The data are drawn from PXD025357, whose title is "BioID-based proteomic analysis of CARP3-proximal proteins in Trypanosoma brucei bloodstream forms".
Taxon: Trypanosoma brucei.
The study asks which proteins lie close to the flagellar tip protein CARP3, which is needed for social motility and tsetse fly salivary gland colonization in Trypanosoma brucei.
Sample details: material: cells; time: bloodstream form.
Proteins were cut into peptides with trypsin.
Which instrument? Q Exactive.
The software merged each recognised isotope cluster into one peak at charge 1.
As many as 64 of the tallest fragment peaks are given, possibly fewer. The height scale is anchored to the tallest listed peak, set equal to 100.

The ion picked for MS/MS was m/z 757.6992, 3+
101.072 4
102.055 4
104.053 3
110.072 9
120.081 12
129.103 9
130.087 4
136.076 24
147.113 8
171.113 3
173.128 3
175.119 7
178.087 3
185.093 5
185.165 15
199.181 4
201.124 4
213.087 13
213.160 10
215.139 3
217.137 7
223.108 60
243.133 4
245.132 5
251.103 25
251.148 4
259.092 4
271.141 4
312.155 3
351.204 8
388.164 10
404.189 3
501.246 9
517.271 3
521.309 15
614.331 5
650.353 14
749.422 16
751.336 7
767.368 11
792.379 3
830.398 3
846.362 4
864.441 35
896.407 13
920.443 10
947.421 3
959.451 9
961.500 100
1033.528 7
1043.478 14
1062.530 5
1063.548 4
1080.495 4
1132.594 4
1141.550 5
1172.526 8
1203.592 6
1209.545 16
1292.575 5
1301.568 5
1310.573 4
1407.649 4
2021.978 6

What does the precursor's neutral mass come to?
2270.076 Da [(m/z − 1.00728) × 3].

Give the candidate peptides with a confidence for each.
SYLSYHLSEETPDVEGLGFK (0.99)

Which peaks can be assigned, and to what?
961.500 -> y9 | 223.108 -> a2 | 251.103 -> b2 | 136.076 -> immonium Y | 749.422 -> y7 | 1209.545 -> b10 | 521.309 -> y5 | 650.353 -> y6 | 213.087 -> internal-PD | 120.081 -> immonium F | 388.164 -> internal-SYH | 110.072 -> immonium H | 129.103 -> y1-H2O | 501.246 -> internal-LSYH | 147.113 -> y1 | 351.204 -> y3 | 751.336 -> b6 | 185.093 -> internal-PD-CO | 1292.575 -> b11-H2O | 1407.649 -> b12 | 259.092 -> internal-EE | 102.055 -> immonium E | 201.124 -> internal-LS | 130.087 -> y1-NH3 | 1080.495 -> b9 | 312.155 -> internal-PDV | 173.128 -> internal-LS-CO | 171.113 -> internal-GL

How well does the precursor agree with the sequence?
Calculation gives m/z 757.6987, hence an error of +0.6 ppm.

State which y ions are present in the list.
y1, y3, y5, y6, y7 and y9.

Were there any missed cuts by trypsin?
The peptide contains none.

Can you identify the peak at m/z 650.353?
The peak at m/z 650.353 comes from y6, that is, the last 6 residues (EGLGFK), charge 1+.